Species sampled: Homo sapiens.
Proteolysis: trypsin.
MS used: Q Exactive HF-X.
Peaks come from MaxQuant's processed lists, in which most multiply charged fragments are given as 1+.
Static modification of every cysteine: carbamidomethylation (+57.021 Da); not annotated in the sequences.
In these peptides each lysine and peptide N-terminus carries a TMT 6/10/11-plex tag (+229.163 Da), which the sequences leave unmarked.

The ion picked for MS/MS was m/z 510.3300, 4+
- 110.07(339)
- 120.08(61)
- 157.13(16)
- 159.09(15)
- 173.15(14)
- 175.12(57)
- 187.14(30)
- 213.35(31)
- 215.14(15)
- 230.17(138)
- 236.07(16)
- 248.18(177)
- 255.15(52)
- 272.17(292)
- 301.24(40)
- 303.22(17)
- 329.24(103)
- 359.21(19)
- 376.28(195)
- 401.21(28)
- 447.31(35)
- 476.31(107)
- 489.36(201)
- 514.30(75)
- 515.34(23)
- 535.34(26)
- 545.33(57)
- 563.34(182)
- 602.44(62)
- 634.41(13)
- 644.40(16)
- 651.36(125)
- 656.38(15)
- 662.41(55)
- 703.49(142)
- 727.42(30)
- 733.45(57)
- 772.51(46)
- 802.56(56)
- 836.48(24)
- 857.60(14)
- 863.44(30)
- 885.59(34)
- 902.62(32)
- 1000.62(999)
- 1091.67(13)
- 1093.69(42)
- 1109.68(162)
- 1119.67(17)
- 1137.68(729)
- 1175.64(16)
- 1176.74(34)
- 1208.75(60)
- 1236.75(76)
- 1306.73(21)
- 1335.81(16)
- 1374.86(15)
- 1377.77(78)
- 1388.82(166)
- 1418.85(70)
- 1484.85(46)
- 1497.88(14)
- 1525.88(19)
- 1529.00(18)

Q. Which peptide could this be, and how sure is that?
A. ANKLDHVVTIIK (prob. 99%)

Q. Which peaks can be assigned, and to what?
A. b5+ = 1000.62; b6+ = 1137.68; immonium H = 110.07; y2+ = 489.36; y1+ = 376.28; a6+ = 1109.68; y4+ = 703.49; intact tag = 230.17; b7+ = 1236.75; b9-H2O+ = 1418.85; y3+ = 602.44; a7+ = 1208.75; y5+ = 802.56; b3+ = 772.51; b4+ = 885.59; internal TI-CO = 187.14; b6-H2O+ = 1119.67; b8+ = 1335.81; internal TI = 215.14; a4+ = 857.60